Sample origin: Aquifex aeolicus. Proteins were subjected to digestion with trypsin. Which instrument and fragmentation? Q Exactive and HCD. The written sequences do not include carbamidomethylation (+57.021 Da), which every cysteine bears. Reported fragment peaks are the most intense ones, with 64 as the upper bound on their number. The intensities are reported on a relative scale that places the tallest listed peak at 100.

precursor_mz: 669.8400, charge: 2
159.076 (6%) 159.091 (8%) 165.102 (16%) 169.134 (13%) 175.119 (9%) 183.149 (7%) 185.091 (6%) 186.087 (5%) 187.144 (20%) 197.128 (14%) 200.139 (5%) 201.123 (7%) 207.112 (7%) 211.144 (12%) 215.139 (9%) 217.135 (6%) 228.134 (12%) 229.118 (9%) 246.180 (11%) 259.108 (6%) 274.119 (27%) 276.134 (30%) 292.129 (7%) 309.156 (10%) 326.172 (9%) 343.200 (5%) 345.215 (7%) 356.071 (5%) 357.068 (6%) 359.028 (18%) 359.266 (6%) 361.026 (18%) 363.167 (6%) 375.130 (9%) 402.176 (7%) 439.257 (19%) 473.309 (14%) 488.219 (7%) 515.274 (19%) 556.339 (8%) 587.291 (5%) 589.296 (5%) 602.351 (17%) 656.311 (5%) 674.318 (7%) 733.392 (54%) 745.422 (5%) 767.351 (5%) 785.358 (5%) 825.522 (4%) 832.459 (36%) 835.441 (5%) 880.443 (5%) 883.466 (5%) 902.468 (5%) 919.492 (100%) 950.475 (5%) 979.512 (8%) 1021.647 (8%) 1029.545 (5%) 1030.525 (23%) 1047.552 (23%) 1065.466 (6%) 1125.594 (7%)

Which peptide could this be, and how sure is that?
1. GSFQSVMENLVK 99%

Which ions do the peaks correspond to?
246.180 [y2] | 359.266 [y3] | 473.309 [y4] | 602.351 [y5] | 733.392 [y6] | 832.459 [y7] | 919.492 [y8] | 1047.552 [y9] | 292.129 [b3] | 902.468 [y8-NH3] | 1029.545 [y9-H2O] | 1030.525 [y9-NH3] | 515.274 [y9-H2O 2+] | 589.296 [y10-NH3 2+] | 274.119 [b3-H2O] | 402.176 [b4-H2O] | 200.139 [int NL-CO] | 228.134 [int NL] | 276.134 [int FQ] | 363.167 [int SFQ] | 488.219 [int MENL]

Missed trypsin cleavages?
No, none.

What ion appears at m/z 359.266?
m/z 359.266 = y3; the last 3 residues (LVK), charge 1+.

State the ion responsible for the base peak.
The peak at m/z 919.492 is the ion y8, which here means the last 8 residues (SVMENLVK), charge 1+.

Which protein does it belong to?
Uncharacterized protein aq_1791 (aq_1791, O67660), residues 16 to 27.